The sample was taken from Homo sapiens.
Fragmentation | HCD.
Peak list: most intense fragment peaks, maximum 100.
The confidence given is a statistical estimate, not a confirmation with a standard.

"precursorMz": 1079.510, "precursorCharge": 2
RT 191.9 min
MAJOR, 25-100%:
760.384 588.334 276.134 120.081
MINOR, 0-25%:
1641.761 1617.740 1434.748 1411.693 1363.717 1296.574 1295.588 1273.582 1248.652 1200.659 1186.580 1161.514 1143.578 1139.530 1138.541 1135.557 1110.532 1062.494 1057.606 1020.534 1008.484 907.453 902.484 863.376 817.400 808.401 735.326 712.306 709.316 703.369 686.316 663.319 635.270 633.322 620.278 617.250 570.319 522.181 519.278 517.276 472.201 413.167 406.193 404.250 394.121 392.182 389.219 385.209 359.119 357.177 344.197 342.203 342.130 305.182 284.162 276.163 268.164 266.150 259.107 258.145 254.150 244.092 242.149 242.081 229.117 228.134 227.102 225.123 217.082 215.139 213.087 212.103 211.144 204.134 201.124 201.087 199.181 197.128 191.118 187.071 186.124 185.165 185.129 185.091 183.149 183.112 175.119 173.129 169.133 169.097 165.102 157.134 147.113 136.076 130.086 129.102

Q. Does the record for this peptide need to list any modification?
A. No modification to report.

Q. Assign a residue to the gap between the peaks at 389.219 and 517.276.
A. Here the gap is 128.057, a match for glutamine (Q) with its residue mass of 128.059.

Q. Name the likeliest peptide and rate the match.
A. FQIQDDYLDLFGDPSVTGK [90%]

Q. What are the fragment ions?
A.
147.113: y1
204.134: y2
305.182: y3
404.250: y4
588.334: y6
760.384: y8
907.453: y9
1020.534: y10
1135.557: y11
1248.652: y12
1641.761: y15
276.134: b2
389.219: b3
517.276: b4
129.102: y1-H2O
130.086: y1-NH3
186.124: y2-H2O
570.319: y6-H2O
259.107: b2-NH3
173.129: internal-VT-CO
183.112: internal-VT-H2O
185.091: internal-PS
201.124: internal-VT
213.087: internal-DP
229.117: internal-LD
242.149: internal-QI
244.092: internal-QD
258.145: internal-VTG
266.150: internal-PSV-H2O
284.162: internal-PSV
342.203: internal-LDL
357.177: internal-IQD
359.119: internal-QDD
385.209: internal-PSVT
392.182: internal-DYL
394.121: internal-DDY
472.201: internal-IQDD
522.181: internal-QDDY
120.081: imm(F)
136.076: imm(Y)